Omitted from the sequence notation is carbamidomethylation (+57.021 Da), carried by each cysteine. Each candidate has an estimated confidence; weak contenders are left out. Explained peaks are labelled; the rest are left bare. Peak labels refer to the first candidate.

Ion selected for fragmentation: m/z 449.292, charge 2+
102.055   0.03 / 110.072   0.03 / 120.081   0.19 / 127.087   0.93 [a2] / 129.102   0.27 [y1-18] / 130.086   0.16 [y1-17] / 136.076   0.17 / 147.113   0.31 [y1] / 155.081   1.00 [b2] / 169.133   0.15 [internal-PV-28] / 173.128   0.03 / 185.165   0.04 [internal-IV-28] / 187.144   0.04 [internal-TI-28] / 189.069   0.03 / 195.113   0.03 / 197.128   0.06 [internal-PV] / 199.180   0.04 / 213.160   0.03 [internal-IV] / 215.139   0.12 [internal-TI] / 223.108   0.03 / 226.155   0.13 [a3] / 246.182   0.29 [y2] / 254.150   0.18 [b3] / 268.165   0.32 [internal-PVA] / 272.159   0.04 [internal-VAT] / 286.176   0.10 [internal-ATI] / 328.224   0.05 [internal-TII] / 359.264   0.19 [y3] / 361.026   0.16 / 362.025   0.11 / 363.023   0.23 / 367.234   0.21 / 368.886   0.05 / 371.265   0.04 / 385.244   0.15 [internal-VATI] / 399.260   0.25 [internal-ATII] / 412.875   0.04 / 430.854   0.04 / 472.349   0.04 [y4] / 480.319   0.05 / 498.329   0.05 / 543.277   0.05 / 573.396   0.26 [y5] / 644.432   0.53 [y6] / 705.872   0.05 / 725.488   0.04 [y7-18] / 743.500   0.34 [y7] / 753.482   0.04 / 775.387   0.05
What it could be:
1) GPVATIIVK: 99%
Modified residues: none
Monoisotopic mass: 896.5695 Da
Protein: Translation initiation factor IF-2 (infB, B9L6E4)

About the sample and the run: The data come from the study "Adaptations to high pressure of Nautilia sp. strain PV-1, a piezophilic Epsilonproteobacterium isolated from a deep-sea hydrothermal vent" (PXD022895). Derived from Nautilia sp. PV-1. Sample details: strain: PV-1; material: cells; genome: NZ_CP026530. Digestion enzyme: trypsin. The instrument was Q Exactive HF.